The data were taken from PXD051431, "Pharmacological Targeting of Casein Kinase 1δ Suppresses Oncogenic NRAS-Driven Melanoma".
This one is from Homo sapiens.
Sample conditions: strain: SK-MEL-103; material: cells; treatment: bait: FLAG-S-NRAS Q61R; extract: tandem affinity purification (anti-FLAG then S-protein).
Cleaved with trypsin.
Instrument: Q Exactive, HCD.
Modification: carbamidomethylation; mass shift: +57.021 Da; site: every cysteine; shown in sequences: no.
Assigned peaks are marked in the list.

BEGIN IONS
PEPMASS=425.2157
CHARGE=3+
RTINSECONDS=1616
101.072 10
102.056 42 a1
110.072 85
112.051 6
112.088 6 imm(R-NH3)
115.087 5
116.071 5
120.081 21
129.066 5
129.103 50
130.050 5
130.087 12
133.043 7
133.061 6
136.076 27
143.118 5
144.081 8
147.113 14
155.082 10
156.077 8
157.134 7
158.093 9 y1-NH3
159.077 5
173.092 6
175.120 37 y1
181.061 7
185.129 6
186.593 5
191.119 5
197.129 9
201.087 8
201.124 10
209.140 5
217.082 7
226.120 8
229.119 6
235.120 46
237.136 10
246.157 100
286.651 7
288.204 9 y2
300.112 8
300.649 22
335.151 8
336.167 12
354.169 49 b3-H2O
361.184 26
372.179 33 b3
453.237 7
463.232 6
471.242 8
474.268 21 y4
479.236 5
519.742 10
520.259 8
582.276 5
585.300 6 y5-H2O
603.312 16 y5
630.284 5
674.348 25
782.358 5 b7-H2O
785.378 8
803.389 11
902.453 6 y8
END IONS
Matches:
#1 ELEGELEGEIR	high, 99%
Theoretical neutral mass: 1272.6198 Da; Error: +4.3 ppm; Share of listed intensity explained: 25%; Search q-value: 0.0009; Measured neutral mass: 1272.625 Da